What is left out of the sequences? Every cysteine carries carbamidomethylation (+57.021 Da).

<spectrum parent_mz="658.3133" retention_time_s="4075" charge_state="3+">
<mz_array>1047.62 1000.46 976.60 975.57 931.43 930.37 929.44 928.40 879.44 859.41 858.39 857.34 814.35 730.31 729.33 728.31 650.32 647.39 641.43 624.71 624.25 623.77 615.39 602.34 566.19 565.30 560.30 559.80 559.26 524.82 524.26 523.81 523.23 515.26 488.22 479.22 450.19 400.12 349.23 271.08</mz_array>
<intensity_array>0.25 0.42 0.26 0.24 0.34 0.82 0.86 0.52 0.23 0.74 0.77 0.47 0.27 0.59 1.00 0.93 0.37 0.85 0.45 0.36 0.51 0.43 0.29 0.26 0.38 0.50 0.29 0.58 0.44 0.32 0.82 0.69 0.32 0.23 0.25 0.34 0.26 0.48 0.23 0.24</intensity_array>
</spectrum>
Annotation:
349.23,y3
450.19,y4
488.22,b10(2+)
523.23,b11(2+)
559.26,b12(2+)
565.30,y5
602.34,b6
623.77,b13(2+)
728.31,y6
857.34,y7
928.40,y8
Interpretation: LSATTQGTTLAAEYDTDSK - high
Mods: none; Matched intensity: 25%; Protein: Uncharacterized protein (AB1Y20_008974, A0AB34K2I1); Species: Prymnesium parvum; Neutral mass: 1971.918 Da; Order taken from the database: L1-Q6, G7-L10, D17-K19

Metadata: This sample is of Prymnesium parvum origin. Peptides were produced with trypsin as the protease. How were the spectra acquired? On Orbitrap Fusion, using CID. Low-resolution MS/MS; allow 0.5 m/z on fragment masses.